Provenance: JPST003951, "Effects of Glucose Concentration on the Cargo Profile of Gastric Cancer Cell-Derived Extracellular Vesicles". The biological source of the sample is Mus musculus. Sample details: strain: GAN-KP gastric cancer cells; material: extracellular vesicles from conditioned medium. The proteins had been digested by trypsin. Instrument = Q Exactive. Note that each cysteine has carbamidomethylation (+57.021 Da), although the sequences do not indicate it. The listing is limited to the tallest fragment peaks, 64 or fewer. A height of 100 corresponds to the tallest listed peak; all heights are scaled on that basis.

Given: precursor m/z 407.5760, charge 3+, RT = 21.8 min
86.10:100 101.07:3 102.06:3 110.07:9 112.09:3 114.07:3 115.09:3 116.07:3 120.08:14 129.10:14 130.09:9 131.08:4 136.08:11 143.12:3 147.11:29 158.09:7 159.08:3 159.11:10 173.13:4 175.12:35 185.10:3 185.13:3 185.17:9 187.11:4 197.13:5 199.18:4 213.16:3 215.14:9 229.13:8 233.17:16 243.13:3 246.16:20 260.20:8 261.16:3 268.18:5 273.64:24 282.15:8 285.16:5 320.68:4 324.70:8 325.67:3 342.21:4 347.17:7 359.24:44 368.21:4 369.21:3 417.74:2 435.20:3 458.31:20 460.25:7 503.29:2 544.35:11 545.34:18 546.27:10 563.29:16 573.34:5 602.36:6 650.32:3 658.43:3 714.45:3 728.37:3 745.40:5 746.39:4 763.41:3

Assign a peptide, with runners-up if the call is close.
KRYDLSVLAR
Assignment confidence: confident, 99%
Alternatives: -

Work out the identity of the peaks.
86.10 → L/I immonium
359.24 → y(3)
175.12 → y(1)
273.64 → b(4)-17^2+
246.16 → y(2)
458.31 → y(4)
545.34 → y(5)
563.29 → b(4)
136.08 → Y immonium
546.27 → b(4)-17
159.11 → SV-28 internal
185.17 → VL-28 internal
282.15 → b(4)^2+
229.13 → y(2)-17
460.25 → y(8)-17^2+
158.09 → y(1)-17
745.40 → b(6)-18
268.18 → b(2)-17
187.11 → SV internal
342.21 → y(3)-17
112.09 → R-17 immonium
763.41 → b(6)
435.20 → RYD internal
658.43 → y(6)
213.16 → VL internal
185.13 → LA internal

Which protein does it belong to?
Cation-independent mannose-6-phosphate receptor (Igf2r, Q07113), residues 477 to 486.

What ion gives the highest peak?
The peak at m/z 86.10 is the ion L/I immonium, which here means the immonium ion of leucine or isoleucine.

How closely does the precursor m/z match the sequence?
That is an error of +2.0 ppm, since the calculated m/z is 407.5752.

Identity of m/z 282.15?
The peak at m/z 282.15 is b(4)^2+: the first 4 residues (KRYD), charge 2+.